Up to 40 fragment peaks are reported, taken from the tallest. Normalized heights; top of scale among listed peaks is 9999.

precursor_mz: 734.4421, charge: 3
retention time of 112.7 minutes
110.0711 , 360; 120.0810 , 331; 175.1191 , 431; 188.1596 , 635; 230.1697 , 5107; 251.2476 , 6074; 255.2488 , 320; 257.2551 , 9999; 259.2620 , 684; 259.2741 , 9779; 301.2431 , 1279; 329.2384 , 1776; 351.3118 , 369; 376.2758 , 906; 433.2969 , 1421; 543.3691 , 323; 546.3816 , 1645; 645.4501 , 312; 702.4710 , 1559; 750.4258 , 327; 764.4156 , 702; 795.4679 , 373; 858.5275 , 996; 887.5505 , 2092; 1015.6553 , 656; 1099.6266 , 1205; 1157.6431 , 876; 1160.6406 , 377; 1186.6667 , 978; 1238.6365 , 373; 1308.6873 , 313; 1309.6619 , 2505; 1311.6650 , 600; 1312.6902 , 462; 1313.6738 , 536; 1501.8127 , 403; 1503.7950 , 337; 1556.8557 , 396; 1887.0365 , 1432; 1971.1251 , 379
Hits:
1. [TMT6plex]-VLTK[TMT6plex]DSPDGQGVLGK[TMT6plex] | high
Formula: C89[13C]12H172N21[15N]3O29
Calculated monoisotopic mass: 2200.3036 Da
Matched intensity: 34%
Bond coverage: 10 of 14
Organism: Mytilus galloprovincialis
Observed mass: 2200.304 Da
Fragment annotation: 230.17 whole tag, 301.24 a1, 329.24 b1, 376.28 y1, 433.30 y2, 543.37 b3, 546.38 y3, 645.45 y4, 702.47 y5, 750.43 b10²⁺, 887.55 y7, 1015.66 b5, 1099.63 y9, 1186.67 y10, 1556.86 b11

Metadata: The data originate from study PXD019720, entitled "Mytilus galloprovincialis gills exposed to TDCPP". Species sampled: Mytilus galloprovincialis. Experimental condition: run type: fraction series; material: gills; mixed conditions: control, solvent control (acetone) and TDCPP 10 µg/L at 7 and 28 days; extract: high pH reversed-phase peptide fraction; fraction: fraction 6. The peptides come from proteins digested with trypsin. Note that the instrument was LTQ Orbitrap Elite.